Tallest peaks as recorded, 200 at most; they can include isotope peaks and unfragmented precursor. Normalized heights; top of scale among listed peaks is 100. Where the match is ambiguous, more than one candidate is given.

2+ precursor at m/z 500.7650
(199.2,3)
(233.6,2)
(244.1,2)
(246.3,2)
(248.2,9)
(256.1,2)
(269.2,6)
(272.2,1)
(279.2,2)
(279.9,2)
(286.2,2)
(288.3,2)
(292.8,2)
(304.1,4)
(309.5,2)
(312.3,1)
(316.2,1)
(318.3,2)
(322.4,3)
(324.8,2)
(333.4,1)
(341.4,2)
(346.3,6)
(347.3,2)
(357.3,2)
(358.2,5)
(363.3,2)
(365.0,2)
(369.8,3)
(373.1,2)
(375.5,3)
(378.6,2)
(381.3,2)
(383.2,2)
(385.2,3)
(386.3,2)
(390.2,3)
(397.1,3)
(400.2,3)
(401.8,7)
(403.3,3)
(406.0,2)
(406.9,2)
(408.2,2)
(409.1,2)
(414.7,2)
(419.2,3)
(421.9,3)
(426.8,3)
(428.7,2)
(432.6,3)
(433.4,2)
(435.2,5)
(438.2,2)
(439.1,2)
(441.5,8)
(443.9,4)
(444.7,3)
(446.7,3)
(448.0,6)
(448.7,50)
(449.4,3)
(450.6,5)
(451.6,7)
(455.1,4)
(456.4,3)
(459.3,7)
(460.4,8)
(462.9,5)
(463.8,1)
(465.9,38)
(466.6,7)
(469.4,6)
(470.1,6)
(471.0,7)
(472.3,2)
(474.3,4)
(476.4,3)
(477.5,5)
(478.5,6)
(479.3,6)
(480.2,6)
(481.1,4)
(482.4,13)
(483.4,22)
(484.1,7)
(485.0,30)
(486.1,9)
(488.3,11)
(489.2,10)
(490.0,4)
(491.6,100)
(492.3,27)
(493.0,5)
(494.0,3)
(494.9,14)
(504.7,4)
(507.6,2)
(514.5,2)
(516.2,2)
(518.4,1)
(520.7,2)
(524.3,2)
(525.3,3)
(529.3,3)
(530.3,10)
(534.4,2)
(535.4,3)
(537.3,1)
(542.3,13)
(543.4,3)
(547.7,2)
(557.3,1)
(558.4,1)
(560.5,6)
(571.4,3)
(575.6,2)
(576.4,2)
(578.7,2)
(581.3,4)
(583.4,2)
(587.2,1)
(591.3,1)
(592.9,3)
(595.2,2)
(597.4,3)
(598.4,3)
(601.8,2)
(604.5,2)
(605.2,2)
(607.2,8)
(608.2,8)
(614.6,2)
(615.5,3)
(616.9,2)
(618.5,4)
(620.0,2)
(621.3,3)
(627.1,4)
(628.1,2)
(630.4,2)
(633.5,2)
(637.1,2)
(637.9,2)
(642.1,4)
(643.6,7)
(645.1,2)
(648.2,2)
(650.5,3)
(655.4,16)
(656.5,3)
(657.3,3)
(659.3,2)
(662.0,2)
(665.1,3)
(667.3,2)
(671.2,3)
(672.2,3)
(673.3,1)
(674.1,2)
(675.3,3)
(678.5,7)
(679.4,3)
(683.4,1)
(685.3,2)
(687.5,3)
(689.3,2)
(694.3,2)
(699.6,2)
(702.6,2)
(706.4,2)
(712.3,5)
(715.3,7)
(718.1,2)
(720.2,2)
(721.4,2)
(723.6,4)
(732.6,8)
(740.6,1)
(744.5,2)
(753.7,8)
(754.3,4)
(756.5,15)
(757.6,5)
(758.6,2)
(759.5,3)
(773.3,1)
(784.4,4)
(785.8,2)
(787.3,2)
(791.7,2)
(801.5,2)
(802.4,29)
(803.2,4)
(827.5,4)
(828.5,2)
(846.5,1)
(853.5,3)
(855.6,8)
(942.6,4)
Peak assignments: 269.2 y2, 542.3 y5, 655.4 y6, 802.4 y7, 199.2 b2, 346.3 b3, 459.3 b4, 784.4 y7-H2O, 491.6 prec-H2O²⁺, 543.4 y5 isotope, 656.5 y6 isotope, 803.2 y7 isotope
Top hit: VVM[Oxidation]ITGDNK[Label:13C(6)15N(2)] - 99%
Mods: oxidation on M3 and a heavy SILAC label on K9 | Molecular formula: C35[13C]6H73N9[15N]2O15S | Precursor error: +0.4 ppm | Matched intensity: 20% | Bonds covered: 4 of 8 | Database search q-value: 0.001 | Protein match: Sarcoplasmic/endoplasmic reticulum calcium ATPase 3 (Atp2a3, Q64518) | Protein positions: 621-629 | Neutral mass: 999.515 Da

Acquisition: Source species: Mus musculus. The sample: strain: MIN6; material: cell lysate; treatment: RNA pull-down; bait: Pax6os1 (heavy) mixed with Slc16a1 3' UTR control (light). Cleaved with trypsin. Instrument = Orbitrap Fusion; fragmentation = CID. Fragments were measured at unit resolution, so match them within 0.5 m/z.